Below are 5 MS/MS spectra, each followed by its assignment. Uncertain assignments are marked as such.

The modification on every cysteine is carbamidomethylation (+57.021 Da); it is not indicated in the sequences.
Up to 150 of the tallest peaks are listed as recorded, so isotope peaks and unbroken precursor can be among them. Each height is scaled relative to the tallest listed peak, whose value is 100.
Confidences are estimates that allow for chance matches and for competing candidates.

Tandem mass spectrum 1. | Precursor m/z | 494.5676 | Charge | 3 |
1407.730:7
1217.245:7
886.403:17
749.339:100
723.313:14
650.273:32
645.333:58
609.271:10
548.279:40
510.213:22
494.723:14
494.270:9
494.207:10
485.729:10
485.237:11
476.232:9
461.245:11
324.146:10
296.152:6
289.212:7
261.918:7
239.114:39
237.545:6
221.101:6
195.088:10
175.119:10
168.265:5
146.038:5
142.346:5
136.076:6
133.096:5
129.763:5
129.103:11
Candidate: HWN(deam)AVNNPSSQAR [very likely]
Fragment ions: y1 at 175.119, a2 at 296.152, b2 at 324.146, y4 at 461.245, b4 at 510.213, y5 at 548.279, b5 at 609.271, y6 at 645.333, b6 at 723.313

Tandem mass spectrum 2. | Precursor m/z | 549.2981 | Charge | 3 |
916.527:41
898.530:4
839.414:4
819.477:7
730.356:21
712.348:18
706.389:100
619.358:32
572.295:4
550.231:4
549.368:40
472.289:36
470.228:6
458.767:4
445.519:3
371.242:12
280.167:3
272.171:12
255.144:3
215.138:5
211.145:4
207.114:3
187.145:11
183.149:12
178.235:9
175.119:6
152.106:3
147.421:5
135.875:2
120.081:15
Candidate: LTN(deam)GTIEPLSFTVPR [very likely]
Fragment ions: immonium F at 120.081, y1 at 175.119, internal-PL-CO at 183.149, a2 at 187.145, internal-PL at 211.145, b2 at 215.138, y2-NH3 at 255.144, y2 at 272.171, y3 at 371.242, y8^2 at 458.767, b5-H2O at 470.228, y4 at 472.289, y5 at 619.358, y6 at 706.389, b7-H2O at 712.348, b7 at 730.356, y7 at 819.477, y8 at 916.527

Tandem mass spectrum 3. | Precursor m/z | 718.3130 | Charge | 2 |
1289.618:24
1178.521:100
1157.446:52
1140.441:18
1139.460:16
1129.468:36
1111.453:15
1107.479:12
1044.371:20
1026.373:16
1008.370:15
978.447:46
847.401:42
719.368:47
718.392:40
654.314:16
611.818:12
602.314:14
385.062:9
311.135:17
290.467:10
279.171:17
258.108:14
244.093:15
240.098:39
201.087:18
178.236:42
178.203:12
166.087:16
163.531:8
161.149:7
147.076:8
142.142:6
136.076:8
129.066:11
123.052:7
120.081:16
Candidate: none found

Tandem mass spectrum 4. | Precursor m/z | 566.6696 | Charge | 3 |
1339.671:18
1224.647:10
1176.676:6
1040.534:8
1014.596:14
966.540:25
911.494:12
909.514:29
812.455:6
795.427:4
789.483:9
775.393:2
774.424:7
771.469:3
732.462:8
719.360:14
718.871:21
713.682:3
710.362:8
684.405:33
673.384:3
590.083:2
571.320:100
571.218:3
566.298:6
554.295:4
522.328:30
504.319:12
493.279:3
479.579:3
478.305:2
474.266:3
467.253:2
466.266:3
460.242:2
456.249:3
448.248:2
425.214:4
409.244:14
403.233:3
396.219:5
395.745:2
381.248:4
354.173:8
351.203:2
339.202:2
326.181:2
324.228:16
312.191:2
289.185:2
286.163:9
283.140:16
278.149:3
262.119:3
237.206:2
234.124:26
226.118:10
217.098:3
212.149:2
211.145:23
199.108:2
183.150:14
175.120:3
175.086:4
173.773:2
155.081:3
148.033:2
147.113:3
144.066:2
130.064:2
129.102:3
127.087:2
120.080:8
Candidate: PLLPTPIGPQLPANAAK [near certain]
Fragment ions: internal-GP-CO at 127.087, y1-H2O at 129.102, y1 at 147.113, internal-GP at 155.081, a2 at 183.150, internal-PT at 199.108, b2 at 211.145, b2 iso1 at 212.149, internal-PQ at 226.118, internal-GPQ at 283.140, y6^2 at 286.163, y3 at 289.185, internal-LPT at 312.191, b3 at 324.228, internal-PQL at 339.202, y4 at 403.233, internal-LPTP at 409.244, internal-PANAA at 425.214, internal-PTPIG at 466.266, y5 at 474.266, internal-PIGPQ at 493.279, b5-H2O at 504.319, b5 at 522.328, y6-NH3 at 554.295, y6 at 571.320, y7 at 684.405, b7 at 732.462, b8-H2O at 771.469, b8 at 789.483, y8-NH3 at 795.427, y8 at 812.455, y9 at 909.514, y10 at 966.540, b10 at 1014.596, y12 at 1176.676

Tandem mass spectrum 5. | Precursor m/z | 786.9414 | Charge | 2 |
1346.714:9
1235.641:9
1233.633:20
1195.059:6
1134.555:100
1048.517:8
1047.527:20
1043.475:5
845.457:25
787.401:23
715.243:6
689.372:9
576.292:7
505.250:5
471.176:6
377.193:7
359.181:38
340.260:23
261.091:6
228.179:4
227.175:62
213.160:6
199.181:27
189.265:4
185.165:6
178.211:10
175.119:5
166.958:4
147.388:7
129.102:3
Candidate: ILLVSSDGVLAQW(ox)R [very likely]
Fragment ions: y1 at 175.119, internal-LV-CO at 185.165, a2 at 199.181, internal-LV at 213.160, b2 at 227.175, b2 iso1 at 228.179, b3 at 340.260, y2-H2O at 359.181, y2 at 377.193, y3 at 505.250, y4 at 576.292, y5 at 689.372, y7 at 845.457, y9 at 1047.527, y10 at 1134.555, y11 at 1233.633, y12 at 1346.714

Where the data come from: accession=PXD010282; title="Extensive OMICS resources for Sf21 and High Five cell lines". Species in the dataset: Spodoptera frugiperda and Trichoplusia ni. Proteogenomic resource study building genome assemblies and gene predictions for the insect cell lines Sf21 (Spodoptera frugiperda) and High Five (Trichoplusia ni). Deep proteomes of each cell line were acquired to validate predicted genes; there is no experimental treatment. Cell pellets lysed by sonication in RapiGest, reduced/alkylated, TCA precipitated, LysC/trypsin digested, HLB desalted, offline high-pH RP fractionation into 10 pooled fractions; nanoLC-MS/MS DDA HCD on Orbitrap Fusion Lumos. The proteins underwent trypsin digestion. The peak lists were processed by MaxQuant, which moves fragments of known charge to their 1+ m/z.